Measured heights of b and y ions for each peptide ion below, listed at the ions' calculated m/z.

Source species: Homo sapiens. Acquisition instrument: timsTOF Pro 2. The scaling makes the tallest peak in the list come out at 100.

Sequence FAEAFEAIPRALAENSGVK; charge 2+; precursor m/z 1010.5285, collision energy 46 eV
303.203:74 "y3"
348.155:54 "b3"
390.235:38 "y4"
419.193:34 "b4"
504.278:100 "y5"
566.261:54 "b5"
633.320:42 "y6"
695.304:46 "b6"
704.357:47 "y7"
766.341:98 "b7"
817.441:60 "y8"
879.425:94 "b8"
888.479:19 "y9"
1132.579:33 "b10"
1141.632:83 "y11"
1254.716:30 "y12"
1316.700:34 "b12"
1325.754:37 "y13"
1387.737:44 "b13"
1454.796:29 "y14"
1516.779:8 "b14"
1601.865:28 "y15"
1630.822:39 "b15"
1672.902:12 "y16"

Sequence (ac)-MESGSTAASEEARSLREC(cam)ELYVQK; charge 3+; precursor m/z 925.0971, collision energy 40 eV
390.133:57 "b3"
534.186:92 "b5"
998.991:100 "y16^2"
1034.510:88 "y17^2"
1070.029:63 "y18^2"
1120.552:53 "y19^2"
1192.579:45 "y21^2"
1200.526:49 "b21^2"
1236.095:70 "y22^2"
1250.060:55 "b22^2"
1300.616:65 "y23^2"
1314.089:67 "b23^2"

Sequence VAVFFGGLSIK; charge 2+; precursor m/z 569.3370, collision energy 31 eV
260.197:30 "y2"
270.181:34 "b3"
347.229:7 "y3"
417.250:17 "b4"
460.313:29 "y4"
517.334:23 "y5"
564.318:18 "b5"
574.356:57 "y6"
678.361:17 "b7"
721.424:100 "y7"
868.493:82 "y8"
878.477:15 "b9"
967.561:34 "y9"
1038.598:31 "y10"

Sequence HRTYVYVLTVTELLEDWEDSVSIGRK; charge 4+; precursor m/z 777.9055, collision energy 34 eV
360.235:35 "y3"
410.709:64 "b6^2"
460.243:61 "b7^2"
516.785:68 "b8^2"
560.352:27 "y5"
567.309:72 "b9^2"
646.318:92 "y11^2"
657.347:56 "b5"
659.420:12 "y6"
667.367:40 "b11^2"
746.452:49 "y7"
767.381:61 "y13^2"
788.430:49 "b13^2"
820.410:58 "b6"
823.923:56 "y14^2"
861.479:27 "y8"
888.444:48 "y15^2"
909.493:100 "b15^2"
919.478:37 "b7"
938.968:65 "y16^2"
988.502:21 "y17^2"
990.521:26 "y9"
1032.562:38 "b8"
1039.026:78 "y18^2"
1095.568:70 "y19^2"
1124.568:27 "b18^2"
1133.610:30 "b9"
1145.102:45 "y20^2"
1176.601:44 "y10"
1225.597:67 "b20^2"
1226.634:49 "y21^2"
1232.679:33 "b10"
1276.168:35 "y22^2"

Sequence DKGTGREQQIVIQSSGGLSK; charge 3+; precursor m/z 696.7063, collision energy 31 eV
347.229:29 "y3"
402.198:41 "b4"
438.743:100 "y9^2"
461.272:42 "y5"
500.744:54 "b9^2"
544.819:72 "y11^2"
548.304:42 "y6"
557.286:38 "b10^2"
606.820:62 "b11^2"
608.848:47 "y12^2"
635.336:65 "y7"
663.362:75 "b12^2"
727.392:52 "b13^2"
744.363:19 "b7"
763.394:73 "y8"
770.908:36 "b14^2"
843.960:40 "y16^2"
871.445:33 "b17^2"
872.422:33 "b8"
876.479:44 "y9"
894.484:32 "y17^2"
922.995:45 "y18^2"
971.503:47 "b19^2"
975.547:44 "y10"
1000.481:39 "b9"
1088.631:44 "y11"
1113.565:31 "b10"
1212.633:22 "b11"
1216.690:33 "y12"

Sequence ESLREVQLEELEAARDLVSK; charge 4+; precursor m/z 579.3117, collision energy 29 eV
217.082:59 "b2"
357.693:41 "b6^2"
394.735:49 "y7^2"
421.722:48 "b7^2"
430.253:66 "y8^2"
446.297:25 "y4"
478.264:35 "b8^2"
486.267:37 "b4"
494.775:39 "y9^2"
551.317:43 "y10^2"
615.310:24 "b5"
615.838:88 "y11^2"
680.359:69 "y12^2"
714.378:52 "b6"
717.425:33 "y6"
736.901:63 "y13^2"
788.462:31 "y7"
799.407:35 "b14^2"
800.931:100 "y14^2"
842.437:45 "b7"
850.465:26 "y15^2"
859.500:29 "y8"
955.521:26 "b8"
988.542:31 "y9"
1084.563:21 "b9"
1101.626:29 "y10"
1213.606:10 "b10"
1230.669:21 "y11"

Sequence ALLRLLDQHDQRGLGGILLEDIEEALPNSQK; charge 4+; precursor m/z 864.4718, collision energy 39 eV
476.246:41 "y4"
508.256:65 "y9^2"
564.798:61 "y10^2"
573.299:90 "y5"
588.330:76 "b10^2"
686.383:47 "y6"
686.833:100 "y12^2"
743.375:29 "y13^2"
757.420:40 "y7"
795.509:45 "b7"
886.463:55 "y8"
923.567:55 "b8"
929.026:49 "b17^2"
985.568:82 "b18^2"
1015.505:45 "y9"
1042.110:48 "b19^2"
1060.626:34 "b9"
1106.632:52 "b20^2"
1128.589:56 "y10"
1164.145:80 "b21^2"
1175.653:18 "b10"
1243.616:61 "y11"
1285.208:76 "b23^2"
1385.248:51 "b25^2"
1485.743:46 "y13"

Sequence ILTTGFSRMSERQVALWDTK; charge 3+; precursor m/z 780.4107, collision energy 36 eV
248.160:49 "y2"
328.223:21 "b3"
363.187:21 "y3"
549.267:36 "y4"
558.812:20 "y9^2"
633.361:12 "b6"
662.351:6 "y5"
666.849:22 "y11^2"
690.359:28 "b12^2"
733.388:25 "y6"
803.922:23 "b14^2"
839.441:27 "b15^2"
853.936:17 "y14^2"
876.494:15 "b8"
895.983:20 "b16^2"
927.470:27 "y15^2"
955.981:26 "y16^2"
960.515:18 "y8"
989.022:35 "b17^2"
1006.505:18 "y17^2"
1007.534:24 "b9"
1046.536:100 "b18^2"
1057.028:31 "y18^2"
1094.566:8 "b10"
1097.060:18 "b19^2"
1113.570:8 "y19^2"
1223.609:19 "b11"
1463.731:16 "y12"

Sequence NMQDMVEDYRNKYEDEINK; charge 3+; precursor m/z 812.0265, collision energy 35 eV
246.091:32 "b2"
374.149:49 "b3"
374.240:34 "y3"
489.176:26 "b4"
503.282:58 "y4"
618.309:43 "y5"
620.217:33 "b5"
641.763:59 "b10^2"
719.285:43 "b6"
736.362:100 "y11^2"
747.352:38 "y6"
762.832:42 "b12^2"
793.876:30 "y12^2"
858.397:42 "y13^2"
907.931:45 "y14^2"
910.415:31 "y7"
963.355:33 "b8"
973.452:86 "y15^2"
1030.920:47 "b16^2"
1030.965:68 "y16^2"
1087.462:22 "b17^2"
1094.994:85 "y17^2"
1126.418:23 "b9"
1160.515:41 "y18^2"